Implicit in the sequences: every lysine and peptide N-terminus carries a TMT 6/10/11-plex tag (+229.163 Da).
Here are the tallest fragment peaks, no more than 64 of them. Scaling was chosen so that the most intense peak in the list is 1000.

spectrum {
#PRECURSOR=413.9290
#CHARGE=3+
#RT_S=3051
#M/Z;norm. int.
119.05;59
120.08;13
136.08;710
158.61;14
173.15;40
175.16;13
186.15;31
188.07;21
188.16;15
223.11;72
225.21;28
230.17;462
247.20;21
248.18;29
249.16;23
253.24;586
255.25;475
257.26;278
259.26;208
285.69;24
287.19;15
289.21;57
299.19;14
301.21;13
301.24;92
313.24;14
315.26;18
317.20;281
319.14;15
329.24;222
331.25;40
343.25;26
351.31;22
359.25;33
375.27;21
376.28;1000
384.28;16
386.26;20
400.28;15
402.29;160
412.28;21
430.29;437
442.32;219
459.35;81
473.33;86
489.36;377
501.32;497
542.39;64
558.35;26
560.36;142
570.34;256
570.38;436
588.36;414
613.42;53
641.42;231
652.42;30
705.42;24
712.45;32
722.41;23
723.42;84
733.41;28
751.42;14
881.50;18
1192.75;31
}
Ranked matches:
  SLASYIK	99%
Modified residues: only the fixed ones; Mass error: +0.9 ppm; Intensity explained: 58%; Backbone bonds with an ion: 6 of 6; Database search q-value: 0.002; Measured neutral mass: 1238.765 Da; Stretches of unproven order: none
Peak identities: 376.28 -> y1 | 136.08 -> imm(Y) | 501.32 -> b3 | 230.17 -> whole tag | 430.29 -> b2 | 588.36 -> b4 | 489.36 -> y2 | 317.20 -> b1 | 570.34 -> b4-H2O | 402.29 -> a2 | 560.36 -> a4 | 473.33 -> a3 | 723.42 -> a5 | 289.21 -> a1 | 359.25 -> y1-NH3 | 652.42 -> y3 | 733.41 -> b5-H2O | 412.28 -> b2-H2O | 751.42 -> b5

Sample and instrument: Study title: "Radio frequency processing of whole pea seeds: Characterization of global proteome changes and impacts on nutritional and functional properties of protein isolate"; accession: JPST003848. Taxon: Lathyrus oleraceus subsp. oleraceus. Conditions of this sample: material: seed protein isolate. Peptides were generated by digestion with trypsin. Recorded on Q Exactive.